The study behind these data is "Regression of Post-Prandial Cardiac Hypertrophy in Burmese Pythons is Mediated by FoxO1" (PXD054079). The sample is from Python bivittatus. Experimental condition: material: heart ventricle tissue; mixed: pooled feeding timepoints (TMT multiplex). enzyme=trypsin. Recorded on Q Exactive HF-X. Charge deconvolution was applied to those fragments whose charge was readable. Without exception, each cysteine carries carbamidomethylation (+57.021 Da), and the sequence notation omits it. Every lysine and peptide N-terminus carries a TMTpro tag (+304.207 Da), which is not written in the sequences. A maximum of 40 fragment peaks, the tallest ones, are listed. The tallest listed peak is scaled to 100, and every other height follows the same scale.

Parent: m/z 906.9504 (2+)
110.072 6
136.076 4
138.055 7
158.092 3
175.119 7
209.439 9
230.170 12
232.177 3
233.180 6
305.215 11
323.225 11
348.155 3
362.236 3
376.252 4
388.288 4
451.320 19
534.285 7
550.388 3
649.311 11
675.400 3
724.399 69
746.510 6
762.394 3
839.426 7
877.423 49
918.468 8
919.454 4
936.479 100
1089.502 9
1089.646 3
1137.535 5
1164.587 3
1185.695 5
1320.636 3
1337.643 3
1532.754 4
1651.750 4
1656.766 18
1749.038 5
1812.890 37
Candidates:
1) GGDDLDPN(+0.98)YVLSSR - 99%
Elemental formula: C71[13C]7H122N18[15N]2O29
Theoretical neutral mass: 1811.8862 Da
Precursor error: +0.0 ppm
Backbone bonds with an ion: 8 of 13
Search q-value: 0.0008
Protein: Creatine kinase M-type (CKM, A0A9F2QYM1)
Protein positions: 117-130
Species: Python bivittatus
Measured neutral mass: 1811.886 Da
Order not fixed by the main ion series: G2-D3, Y9-S13
Annotation: immonium Y at 136.076 | y1-17 at 158.092 | y1 at 175.119 | tag ion at 305.215 | b1 at 362.236 | b3 at 534.285 | b4 at 649.311 | y6 at 724.399 | b5 at 762.394 | y7 at 839.426 | b6 at 877.423 | y8-18 at 918.468 | y8-17 at 919.454 | y8 at 936.479 | b8 at 1089.502 | y10 at 1164.587 | prec at 1812.890